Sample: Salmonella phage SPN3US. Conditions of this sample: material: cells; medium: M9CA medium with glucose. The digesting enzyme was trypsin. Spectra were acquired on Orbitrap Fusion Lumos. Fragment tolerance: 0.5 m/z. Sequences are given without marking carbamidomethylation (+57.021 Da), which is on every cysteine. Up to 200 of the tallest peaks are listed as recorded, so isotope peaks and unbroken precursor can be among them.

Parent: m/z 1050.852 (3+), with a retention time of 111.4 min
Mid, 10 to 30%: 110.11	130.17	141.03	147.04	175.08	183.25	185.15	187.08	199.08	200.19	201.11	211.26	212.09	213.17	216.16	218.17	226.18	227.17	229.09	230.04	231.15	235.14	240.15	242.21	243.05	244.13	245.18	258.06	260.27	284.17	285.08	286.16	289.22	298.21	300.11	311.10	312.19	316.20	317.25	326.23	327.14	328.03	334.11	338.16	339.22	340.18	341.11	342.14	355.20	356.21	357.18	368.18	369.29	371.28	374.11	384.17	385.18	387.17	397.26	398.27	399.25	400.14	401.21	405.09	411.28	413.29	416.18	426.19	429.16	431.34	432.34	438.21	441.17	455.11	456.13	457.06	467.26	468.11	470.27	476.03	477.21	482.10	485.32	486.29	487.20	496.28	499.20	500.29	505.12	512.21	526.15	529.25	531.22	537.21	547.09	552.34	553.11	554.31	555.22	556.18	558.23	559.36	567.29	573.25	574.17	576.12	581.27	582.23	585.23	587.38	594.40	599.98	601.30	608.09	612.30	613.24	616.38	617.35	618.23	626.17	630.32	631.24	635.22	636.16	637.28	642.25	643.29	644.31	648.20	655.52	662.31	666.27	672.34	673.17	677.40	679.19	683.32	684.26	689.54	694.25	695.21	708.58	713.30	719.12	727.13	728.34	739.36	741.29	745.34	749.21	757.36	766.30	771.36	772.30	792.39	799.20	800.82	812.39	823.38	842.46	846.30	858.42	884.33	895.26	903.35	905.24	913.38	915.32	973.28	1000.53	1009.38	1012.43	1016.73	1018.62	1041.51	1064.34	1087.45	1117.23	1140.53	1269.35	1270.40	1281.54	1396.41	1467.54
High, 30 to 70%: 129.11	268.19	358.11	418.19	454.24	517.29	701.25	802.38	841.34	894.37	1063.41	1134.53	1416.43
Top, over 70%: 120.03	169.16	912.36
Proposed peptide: LDGASLHFAPMEFPAVADFACTTALVEAAK, secure
PTMs: only the fixed ones
Elemental formula: C142H216N34O43S2
Share of listed intensity explained: 23%
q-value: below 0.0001
Neutral mass: 3149.534 Da
Stretches of unproven order: L1-D2, G3-A4, S5-H7, E12-F13, P14-V16, A17-D18, C21-T22, E27-A29
Interpreted peaks: 147.04 y1, 418.19 y4, 517.29 y5, 630.32 y6, 701.25 y7, 802.38 y8, 1063.41 y10, 1134.53 y11, 1281.54 y12, 1467.54 y14, 229.09 b2, 357.18 b4, 694.25 b7, 841.34 b8, 912.36 b9, 1009.38 b10, 1140.53 b11, 1416.43 b13, 129.11 y1-H2O, 400.14 y4-H2O, 612.30 y6-H2O, 683.32 y7-H2O, 894.37 b9-H2O, 258.06 a3, 120.03 Imm-F, 895.26 b9-H2O iso1, 913.38 b9 iso1, 1064.34 y10 iso1